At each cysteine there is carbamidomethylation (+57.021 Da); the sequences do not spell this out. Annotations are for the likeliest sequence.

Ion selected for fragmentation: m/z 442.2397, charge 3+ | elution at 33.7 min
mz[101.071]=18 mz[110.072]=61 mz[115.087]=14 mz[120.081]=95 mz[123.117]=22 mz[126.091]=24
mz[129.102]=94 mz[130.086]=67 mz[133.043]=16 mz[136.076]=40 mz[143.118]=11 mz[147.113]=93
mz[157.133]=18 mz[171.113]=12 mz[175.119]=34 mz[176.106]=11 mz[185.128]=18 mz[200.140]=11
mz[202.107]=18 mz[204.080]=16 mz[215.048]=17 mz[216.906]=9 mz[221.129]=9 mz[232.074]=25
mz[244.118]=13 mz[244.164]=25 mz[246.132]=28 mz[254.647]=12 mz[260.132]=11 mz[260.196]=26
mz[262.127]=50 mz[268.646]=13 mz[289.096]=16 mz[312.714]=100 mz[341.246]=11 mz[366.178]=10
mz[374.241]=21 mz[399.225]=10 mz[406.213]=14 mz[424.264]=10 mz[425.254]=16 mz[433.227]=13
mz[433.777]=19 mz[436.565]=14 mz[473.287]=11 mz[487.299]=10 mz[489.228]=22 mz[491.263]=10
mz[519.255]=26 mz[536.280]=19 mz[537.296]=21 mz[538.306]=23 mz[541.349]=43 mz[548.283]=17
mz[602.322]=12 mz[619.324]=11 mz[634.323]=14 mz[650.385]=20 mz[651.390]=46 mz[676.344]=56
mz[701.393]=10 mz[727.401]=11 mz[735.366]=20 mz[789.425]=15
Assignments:
m/z 110.072: Imm-H
m/z 129.102: y1-H2O
m/z 130.086: y1-NH3
m/z 133.043: Imm-C(cam)
m/z 143.118: a1
m/z 147.113: y1
m/z 171.113: b1
m/z 260.132: b4-NH3++
m/z 260.196: y2
m/z 268.646: b4++
m/z 289.096: GAC internal
m/z 366.178: EVH internal
m/z 399.225: b3
m/z 436.565: parent-NH3+++
m/z 489.228: b9-NH3++
m/z 519.255: b4-NH3
m/z 536.280: b4
m/z 548.283: y5
m/z 619.324: y6
m/z 676.344: y7
m/z 789.425: y8
Interpretation: [Acetyl]-KEVHLGACGALK
Reliability: 90%
Modifications: acetylation on the N-terminus
Bond coverage: 8 of 11
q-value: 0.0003
Observed mass: 1323.697 Da
Residues the ladder does not order: E2-V3, C8-A10

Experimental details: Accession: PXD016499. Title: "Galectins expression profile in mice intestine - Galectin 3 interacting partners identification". Sample from Mus musculus. Sample details: strain: C57BL/6; material: jejunum enterocytes. Digestion protease: trypsin. Fragmentation used: HCD.